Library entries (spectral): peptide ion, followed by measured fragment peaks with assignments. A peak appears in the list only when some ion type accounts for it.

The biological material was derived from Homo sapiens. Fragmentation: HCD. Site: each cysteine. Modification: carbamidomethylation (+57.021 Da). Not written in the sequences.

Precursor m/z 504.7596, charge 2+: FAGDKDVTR
120.081   91.1 = imm F, 175.119   28.1 = y1+, 191.118   57.2 = a2+, 219.113   35.4 = b2+, 237.123   12.4 = y4-NH3++
276.135   6.8 = b3+, 276.166   19.3 = y2+, 309.683   12.0 = y5++, 375.235   33.6 = y3+, 386.700   2.9 = y7-H2O++
395.706   63.3 = y7++, 416.179   5.1 = int GDKD, 431.225   100.0 = y8++, 490.262   39.6 = y4+, 495.754   13.0 = precursor-H2O++
618.357   45.6 = y5+, 634.280   7.8 = b6+, 733.387   13.7 = y6+, 773.382   7.1 = y7-NH3+, 790.405   92.0 = y7+
861.441   28.8 = y8+
Chance of being right: 99%